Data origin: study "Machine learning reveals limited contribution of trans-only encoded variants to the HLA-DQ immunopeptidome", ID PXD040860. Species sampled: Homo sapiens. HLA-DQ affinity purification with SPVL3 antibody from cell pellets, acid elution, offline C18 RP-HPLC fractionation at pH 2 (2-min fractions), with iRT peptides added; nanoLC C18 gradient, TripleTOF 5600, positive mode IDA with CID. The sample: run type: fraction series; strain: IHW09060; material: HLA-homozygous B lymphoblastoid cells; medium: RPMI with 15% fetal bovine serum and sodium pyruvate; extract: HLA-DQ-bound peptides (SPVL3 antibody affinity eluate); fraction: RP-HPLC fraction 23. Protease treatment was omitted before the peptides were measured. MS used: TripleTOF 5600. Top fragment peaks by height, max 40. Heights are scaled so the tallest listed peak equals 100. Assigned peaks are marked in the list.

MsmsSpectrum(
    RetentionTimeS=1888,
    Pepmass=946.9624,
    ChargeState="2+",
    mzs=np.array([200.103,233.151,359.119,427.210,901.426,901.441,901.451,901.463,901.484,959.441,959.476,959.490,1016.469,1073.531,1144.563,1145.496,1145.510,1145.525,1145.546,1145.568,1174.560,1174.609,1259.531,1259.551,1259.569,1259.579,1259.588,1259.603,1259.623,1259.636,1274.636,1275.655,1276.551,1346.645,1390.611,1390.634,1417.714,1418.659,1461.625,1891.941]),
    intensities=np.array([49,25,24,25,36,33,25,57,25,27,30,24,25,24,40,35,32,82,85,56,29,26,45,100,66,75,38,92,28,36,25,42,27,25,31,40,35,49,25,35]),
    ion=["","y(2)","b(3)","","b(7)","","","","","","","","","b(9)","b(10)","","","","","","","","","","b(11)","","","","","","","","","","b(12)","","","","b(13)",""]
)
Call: NEDLRSWTAADMAAQIT
Assignment confidence: near certain
PTMs: none | Chemical formula: C79H125N23O29S | Theoretical neutral mass: 1891.8734 Da | Precursor error: +19.4 ppm | Backbone bonds with an ion: 8 of 16 | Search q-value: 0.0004 | Stretches of unproven order: N1-D3, L4-W7, T8-A9, A14-Q15, I16-T17